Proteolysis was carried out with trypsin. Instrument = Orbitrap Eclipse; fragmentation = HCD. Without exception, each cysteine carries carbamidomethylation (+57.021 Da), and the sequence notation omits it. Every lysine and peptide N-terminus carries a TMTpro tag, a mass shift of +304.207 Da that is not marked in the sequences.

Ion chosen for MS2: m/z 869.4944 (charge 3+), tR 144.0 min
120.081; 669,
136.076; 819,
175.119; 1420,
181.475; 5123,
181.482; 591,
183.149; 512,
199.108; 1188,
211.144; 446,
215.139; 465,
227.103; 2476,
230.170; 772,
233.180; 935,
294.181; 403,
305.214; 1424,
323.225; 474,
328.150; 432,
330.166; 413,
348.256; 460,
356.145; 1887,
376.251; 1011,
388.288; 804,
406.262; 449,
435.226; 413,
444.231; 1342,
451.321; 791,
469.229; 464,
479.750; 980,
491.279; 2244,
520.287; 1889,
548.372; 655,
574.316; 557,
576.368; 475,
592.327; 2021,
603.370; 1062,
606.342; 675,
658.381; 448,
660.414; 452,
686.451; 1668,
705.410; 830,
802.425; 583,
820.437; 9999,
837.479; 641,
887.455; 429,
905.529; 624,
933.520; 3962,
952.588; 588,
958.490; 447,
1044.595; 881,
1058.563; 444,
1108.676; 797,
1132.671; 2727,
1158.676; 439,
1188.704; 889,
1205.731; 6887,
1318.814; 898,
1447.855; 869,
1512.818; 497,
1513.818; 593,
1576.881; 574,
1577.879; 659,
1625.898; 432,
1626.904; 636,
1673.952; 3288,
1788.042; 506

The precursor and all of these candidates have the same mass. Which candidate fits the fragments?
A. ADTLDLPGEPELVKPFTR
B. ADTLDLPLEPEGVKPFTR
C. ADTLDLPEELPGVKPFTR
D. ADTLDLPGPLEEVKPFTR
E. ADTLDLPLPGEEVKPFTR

C; ADTLDLPEELPGVKPFTR. Totals of matched b and y ions: 12 for A, 13 for B, 16 for C, 12 for D and 12 for E.

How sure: firm
Fragment assignments:
* 120.081 = imm. F
* 175.119 = y(1)
* 183.149 = LP-CO internal
* 199.108 = PE-CO internal
* 211.144 = LP internal
* 215.139 = TL internal
* 227.103 = PE internal
* 305.214 = tag ion
* 330.166 = DTL internal
* 348.256 = a(1)
* 356.145 = PEE internal
* 376.251 = b(1)
* 469.229 = LPEE internal
* 491.279 = b(2)
* 520.287 = y(4)
* 574.316 = b(3)-H2O
* 592.327 = b(3)
* 603.370 = y(8)++
* 686.451 = PGVK internal
* 705.410 = b(4)
* 802.425 = b(5)-H2O
* 820.437 = b(5)
* 837.479 = y(12)++
* 905.529 = a(6)
* 933.520 = b(6)
* 952.588 = y(5)
* 1108.676 = y(7)
* 1188.704 = y(8)-NH3
* 1205.731 = y(8)
* 1318.814 = y(9)
* 1447.855 = y(10)
* 1673.952 = y(12)